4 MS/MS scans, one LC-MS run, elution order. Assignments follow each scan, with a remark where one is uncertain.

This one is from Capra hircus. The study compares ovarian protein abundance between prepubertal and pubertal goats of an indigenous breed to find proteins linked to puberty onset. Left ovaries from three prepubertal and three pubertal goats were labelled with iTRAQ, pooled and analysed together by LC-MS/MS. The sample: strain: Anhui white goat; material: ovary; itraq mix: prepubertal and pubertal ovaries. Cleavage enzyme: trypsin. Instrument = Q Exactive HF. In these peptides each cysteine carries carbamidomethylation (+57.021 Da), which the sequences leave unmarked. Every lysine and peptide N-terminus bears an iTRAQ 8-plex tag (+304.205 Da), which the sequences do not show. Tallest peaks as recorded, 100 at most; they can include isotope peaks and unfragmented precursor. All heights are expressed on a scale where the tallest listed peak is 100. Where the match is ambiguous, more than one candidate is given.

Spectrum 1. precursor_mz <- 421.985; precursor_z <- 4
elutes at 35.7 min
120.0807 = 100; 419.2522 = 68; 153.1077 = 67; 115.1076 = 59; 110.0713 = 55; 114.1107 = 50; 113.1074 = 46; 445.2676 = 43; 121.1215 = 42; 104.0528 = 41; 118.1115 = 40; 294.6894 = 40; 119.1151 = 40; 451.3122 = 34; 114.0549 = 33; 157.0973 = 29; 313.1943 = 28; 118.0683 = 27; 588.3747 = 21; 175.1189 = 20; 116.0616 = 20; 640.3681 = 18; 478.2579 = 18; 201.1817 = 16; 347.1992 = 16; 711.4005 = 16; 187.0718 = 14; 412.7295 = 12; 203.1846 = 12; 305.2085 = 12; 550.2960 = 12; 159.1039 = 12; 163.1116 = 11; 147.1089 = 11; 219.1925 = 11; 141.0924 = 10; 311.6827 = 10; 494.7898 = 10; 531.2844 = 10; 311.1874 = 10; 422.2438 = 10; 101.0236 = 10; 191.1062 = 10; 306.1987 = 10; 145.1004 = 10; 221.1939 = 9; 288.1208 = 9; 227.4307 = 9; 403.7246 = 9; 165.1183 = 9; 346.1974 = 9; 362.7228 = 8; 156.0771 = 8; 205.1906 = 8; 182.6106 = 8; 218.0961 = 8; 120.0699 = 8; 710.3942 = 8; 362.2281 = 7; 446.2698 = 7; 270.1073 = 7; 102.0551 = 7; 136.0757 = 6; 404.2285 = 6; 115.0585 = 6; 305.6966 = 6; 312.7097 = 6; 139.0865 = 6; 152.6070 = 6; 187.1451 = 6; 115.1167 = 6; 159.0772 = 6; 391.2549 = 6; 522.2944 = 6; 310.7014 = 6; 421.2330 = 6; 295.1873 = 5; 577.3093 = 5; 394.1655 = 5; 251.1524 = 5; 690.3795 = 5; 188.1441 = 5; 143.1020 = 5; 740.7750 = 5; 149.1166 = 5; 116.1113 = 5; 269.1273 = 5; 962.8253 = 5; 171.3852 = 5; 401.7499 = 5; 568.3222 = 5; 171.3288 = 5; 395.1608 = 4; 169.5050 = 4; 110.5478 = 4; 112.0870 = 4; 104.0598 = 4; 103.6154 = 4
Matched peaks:
y1 +K 451.3122
y2 +H 588.3747
y2++ 294.6894
y4++ +TL 401.7499
y5+++ +E 311.1874
y6++ +G 494.7898
y7++ +F 568.3222
b1 +N 419.2522
b2 +M 550.2960
a1 391.2549
a2 522.2944
imm(E) 102.0551
imm(M) 104.0528
imm(H) 110.0713
reporter ion 113.1074
reporter ion 114.1107
reporter ion 115.1076
reporter ion 115.1167
reporter ion 116.1113
reporter ion 118.1115
reporter ion 119.1151
reporter ion 121.1215
Rank 1: NMFGETLHK (confidence 75%)

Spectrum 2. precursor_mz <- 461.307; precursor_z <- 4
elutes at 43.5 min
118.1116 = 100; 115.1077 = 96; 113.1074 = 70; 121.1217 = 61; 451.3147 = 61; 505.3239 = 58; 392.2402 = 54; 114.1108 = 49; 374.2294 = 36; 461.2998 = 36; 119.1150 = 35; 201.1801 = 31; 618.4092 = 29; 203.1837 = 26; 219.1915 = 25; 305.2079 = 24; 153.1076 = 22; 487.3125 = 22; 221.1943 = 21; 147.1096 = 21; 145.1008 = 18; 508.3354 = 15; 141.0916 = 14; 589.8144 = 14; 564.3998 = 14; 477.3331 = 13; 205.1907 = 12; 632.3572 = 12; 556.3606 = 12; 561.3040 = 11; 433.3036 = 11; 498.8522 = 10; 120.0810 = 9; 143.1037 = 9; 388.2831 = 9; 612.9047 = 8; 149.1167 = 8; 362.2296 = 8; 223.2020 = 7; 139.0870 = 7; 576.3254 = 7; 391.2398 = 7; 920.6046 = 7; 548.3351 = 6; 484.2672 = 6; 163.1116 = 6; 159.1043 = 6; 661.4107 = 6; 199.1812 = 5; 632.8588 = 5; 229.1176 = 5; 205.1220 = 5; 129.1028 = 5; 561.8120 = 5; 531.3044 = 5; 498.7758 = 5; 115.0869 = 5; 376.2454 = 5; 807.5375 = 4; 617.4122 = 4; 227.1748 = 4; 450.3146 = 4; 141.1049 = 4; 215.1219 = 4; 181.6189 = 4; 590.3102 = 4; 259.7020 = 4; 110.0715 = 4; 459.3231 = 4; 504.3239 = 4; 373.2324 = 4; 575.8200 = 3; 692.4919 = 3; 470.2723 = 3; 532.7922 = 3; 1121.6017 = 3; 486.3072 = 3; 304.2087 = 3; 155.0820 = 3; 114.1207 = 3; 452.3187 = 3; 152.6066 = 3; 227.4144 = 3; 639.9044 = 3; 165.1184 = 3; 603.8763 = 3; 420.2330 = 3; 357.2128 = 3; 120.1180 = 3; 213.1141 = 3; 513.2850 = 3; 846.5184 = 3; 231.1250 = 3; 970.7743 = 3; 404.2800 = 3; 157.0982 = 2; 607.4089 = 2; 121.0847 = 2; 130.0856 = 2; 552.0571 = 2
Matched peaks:
y1 +K 451.3147
y2 +I 564.3998
y3++ +K 498.8522
y4++ +D 556.3606
y5++ +L 612.9047
b1 +S 392.2402
b2 +I 505.3239
b3 +L 618.4092
b5 +LD 846.5184
b6++ +K 639.9044
y1-H2O 433.3036
b2-H2O 487.3125
a2 477.3331
int. LDK 661.4107
whole tag 305.2079
reporter ion 113.1074
reporter ion 114.1108
reporter ion 114.1207
reporter ion 115.1077
reporter ion 118.1116
reporter ion 119.1150
reporter ion 120.1180
reporter ion 121.1217
y1 iso1 452.3187
Rank 1: SILLDKIK (confidence 98%)

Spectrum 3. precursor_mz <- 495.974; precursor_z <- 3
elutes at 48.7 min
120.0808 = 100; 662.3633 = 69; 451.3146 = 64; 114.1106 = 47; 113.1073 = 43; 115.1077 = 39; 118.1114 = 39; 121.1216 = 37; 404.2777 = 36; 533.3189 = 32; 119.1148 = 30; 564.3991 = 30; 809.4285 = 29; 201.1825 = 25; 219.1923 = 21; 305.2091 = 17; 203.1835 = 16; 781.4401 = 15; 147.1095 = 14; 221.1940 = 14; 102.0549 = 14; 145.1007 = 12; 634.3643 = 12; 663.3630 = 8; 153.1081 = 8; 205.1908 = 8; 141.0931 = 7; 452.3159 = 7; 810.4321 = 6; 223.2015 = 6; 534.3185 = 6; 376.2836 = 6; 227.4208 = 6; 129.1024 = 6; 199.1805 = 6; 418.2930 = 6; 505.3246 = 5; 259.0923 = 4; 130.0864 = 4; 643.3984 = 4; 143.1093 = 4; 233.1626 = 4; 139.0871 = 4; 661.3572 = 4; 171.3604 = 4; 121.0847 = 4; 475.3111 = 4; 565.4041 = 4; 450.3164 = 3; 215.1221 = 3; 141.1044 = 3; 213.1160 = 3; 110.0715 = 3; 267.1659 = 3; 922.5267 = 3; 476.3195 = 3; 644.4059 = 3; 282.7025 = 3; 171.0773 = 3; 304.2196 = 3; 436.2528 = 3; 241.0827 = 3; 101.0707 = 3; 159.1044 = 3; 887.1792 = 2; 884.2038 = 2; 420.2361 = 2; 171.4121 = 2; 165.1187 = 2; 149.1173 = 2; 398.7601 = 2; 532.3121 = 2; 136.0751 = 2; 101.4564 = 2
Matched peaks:
y1 +K 451.3146
y2 +I 564.3991
y2++ 282.7025
b1 +V 404.2777
b2 +E 533.3189
b3 +E 662.3633
b4 +F 809.4285
a1 376.2836
a2 505.3246
a3 634.3643
int. EE 259.0923
imm(E) 102.0549
whole tag 305.2091
reporter ion 113.1073
reporter ion 114.1106
reporter ion 115.1077
reporter ion 118.1114
reporter ion 119.1148
reporter ion 121.1216
y1 iso1 452.3159
b2 iso1 534.3185
y2 iso1 565.4041
b3 iso1 663.3630
b4 iso1 810.4321
Rank 1: VEEFIIK (confidence 85%)

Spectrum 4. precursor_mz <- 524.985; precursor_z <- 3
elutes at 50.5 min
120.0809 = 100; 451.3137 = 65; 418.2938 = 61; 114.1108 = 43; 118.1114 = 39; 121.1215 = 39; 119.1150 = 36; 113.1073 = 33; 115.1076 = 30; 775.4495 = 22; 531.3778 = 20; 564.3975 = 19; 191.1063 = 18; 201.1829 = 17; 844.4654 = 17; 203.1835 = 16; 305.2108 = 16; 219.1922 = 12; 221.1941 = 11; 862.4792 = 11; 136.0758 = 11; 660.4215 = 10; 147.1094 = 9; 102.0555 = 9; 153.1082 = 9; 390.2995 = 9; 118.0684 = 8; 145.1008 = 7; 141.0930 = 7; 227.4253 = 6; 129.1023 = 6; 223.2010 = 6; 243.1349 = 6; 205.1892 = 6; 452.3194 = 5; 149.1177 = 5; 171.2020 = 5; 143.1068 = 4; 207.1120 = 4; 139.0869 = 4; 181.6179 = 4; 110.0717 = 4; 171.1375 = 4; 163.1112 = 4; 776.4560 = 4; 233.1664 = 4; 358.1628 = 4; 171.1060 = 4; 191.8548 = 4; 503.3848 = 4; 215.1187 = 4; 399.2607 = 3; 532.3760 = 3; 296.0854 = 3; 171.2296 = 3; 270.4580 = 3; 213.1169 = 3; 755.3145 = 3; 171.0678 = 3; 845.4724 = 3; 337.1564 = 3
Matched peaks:
y1 +K 451.3137
y2 +L 564.3975
b1 +I 418.2938
b2 +L 531.3778
b3 +E 660.4215
b4 +D 775.4495
b5 +S 862.4792
b5-H2O 844.4654
a1 390.2995
a2 503.3848
int. LE 243.1349
imm(E) 102.0555
whole tag 305.2108
reporter ion 113.1073
reporter ion 114.1108
reporter ion 115.1076
reporter ion 118.1114
reporter ion 119.1150
reporter ion 121.1215
y1 iso1 452.3194
b2 iso1 532.3760
b4 iso1 776.4560
b5-H2O iso1 845.4724
Rank 1: ILEDSFLK (confidence 95%)